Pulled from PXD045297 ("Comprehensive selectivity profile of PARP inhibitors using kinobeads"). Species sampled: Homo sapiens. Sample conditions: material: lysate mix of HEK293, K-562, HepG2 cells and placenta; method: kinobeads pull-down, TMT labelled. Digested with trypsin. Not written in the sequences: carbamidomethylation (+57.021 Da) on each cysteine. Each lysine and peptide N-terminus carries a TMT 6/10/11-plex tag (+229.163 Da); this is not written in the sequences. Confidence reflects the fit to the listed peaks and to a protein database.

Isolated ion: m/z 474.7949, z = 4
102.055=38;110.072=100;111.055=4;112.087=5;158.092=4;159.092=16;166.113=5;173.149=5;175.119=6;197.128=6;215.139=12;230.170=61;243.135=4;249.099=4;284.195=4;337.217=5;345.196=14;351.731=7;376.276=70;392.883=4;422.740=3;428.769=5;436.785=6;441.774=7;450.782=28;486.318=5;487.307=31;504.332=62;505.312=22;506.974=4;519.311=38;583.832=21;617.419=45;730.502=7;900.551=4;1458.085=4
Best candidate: DKPTHEILQK, near certain, 99%
PTMs: only the fixed ones; Formula: C77[13C]12H149N18[15N]3O23; Mass error: +3.0 ppm; Explained intensity: 83%; Backbone bonds with an ion: 8 of 9; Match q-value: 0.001; Order not shown by the fragments: P3-T4
Peaks accounted for: imm(E) (102.055), imm(H) (110.072), internal EI-CO (215.139), tag ion (230.170), internal EI (243.135), b1 (345.196), b2²⁺ (351.731), y1 (376.276), b4-H2O²⁺ (441.774), b4²⁺ (450.782), y2-NH3 (487.307), y2 (504.332), b5²⁺ (519.311), b6²⁺ (583.832), y3 (617.419), y4 (730.502), b4 (900.551)